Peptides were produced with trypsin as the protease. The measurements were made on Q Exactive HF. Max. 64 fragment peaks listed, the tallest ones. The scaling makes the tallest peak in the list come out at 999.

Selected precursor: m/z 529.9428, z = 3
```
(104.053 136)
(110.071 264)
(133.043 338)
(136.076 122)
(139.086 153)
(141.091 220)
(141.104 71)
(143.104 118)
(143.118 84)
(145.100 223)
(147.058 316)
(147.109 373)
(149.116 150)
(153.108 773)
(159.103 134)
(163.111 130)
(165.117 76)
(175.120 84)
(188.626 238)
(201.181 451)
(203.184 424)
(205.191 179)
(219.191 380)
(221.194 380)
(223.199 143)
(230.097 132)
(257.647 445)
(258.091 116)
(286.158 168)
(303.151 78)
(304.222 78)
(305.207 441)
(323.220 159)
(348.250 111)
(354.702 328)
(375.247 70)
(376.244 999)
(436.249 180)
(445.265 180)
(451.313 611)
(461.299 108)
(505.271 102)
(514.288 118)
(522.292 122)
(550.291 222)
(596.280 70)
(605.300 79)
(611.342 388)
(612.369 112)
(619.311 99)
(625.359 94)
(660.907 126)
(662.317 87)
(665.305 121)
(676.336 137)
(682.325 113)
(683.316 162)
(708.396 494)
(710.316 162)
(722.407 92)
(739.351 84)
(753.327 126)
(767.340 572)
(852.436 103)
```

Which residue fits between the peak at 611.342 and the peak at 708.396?
Difference 97.054, in line with proline (P) (residue mass 97.053).

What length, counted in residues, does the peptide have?
Residue count: 8.

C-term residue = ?
Lysine, symbol K.

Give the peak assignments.
133.043 = imm. C(cam), 305.207 = whole tag, 348.250 = a1, 354.702 = y3 2+, 376.244 = b1, 451.313 = y1, 522.292 = a2, 550.291 = b2, 611.342 = y2, 682.325 = a3, 708.396 = y3, 710.316 = b3, 739.351 = a4, 767.340 = b4

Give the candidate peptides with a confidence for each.
(itraq8)-AC(pam)C(cam)GIPC(cam)K(itraq8)
Posterior probability: 90%